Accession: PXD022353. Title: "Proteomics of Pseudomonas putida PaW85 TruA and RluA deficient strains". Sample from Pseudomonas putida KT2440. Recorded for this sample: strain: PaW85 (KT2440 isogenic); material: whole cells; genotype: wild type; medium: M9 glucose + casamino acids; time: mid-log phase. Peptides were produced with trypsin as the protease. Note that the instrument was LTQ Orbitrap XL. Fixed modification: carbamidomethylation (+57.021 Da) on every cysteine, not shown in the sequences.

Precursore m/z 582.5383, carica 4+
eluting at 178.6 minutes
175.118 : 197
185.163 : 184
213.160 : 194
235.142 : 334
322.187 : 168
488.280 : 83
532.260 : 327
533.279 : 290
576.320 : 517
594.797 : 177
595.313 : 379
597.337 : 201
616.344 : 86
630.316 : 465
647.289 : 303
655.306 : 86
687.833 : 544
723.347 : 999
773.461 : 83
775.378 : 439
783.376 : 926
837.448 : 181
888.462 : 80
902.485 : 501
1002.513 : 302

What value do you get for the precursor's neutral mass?
Subtract 1.00728 from the m/z and multiply the result by 4: 2326.124 Da.

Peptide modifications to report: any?
None to report.

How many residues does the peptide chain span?
The peptide has 20 residues.

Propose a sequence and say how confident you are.
ALHAFDQVADAWNLKDGNWR, 99%

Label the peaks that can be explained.
723.347 y12++, 783.376 b7, 687.833 y11++, 630.316 y10++, 775.378 y6, 532.260 y4, 647.289 y5, 1002.513 y8, 175.118 y1, 594.797 y9++, 322.187 b3, 888.462 y7

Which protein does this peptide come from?
Exopolyphosphatase (ppx, Q88CG5), residues 340 to 359.

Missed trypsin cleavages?
missed=1; after K15.

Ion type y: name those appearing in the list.
y1, y4, y5, y6, y7, y8, y9, y10, y11 and y12.

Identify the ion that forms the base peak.
That's y12++ at m/z 723.347, in other words the last 12 residues (ADAWNLKDGNWR), charge 2+.